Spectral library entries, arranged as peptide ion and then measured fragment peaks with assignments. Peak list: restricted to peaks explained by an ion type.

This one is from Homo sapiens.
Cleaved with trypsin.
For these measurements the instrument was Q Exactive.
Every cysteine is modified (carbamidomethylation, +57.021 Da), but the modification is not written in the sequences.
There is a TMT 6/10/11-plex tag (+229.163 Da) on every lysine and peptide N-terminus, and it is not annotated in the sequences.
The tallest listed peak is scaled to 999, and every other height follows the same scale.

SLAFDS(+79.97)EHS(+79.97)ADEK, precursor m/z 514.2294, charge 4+
110.071 298 immonium H
120.081 999 immonium F
230.170 436 intact tag
249.097 30 internal EH-H2O
267.109 27 internal EH
289.206 112 a1
317.202 472 b1
376.275 415 y1
402.290 200 a2
412.275 52 b2-H2O
430.285 553 b2
449.234 76 y6-H3PO4++
473.328 250 a3
487.307 111 y2-H2O
501.323 508 b3
505.317 174 y2
620.345 98 y3
648.393 29 b4
691.381 53 y4
760.402 100 y5-H3PO4
Confidence: confident, 99%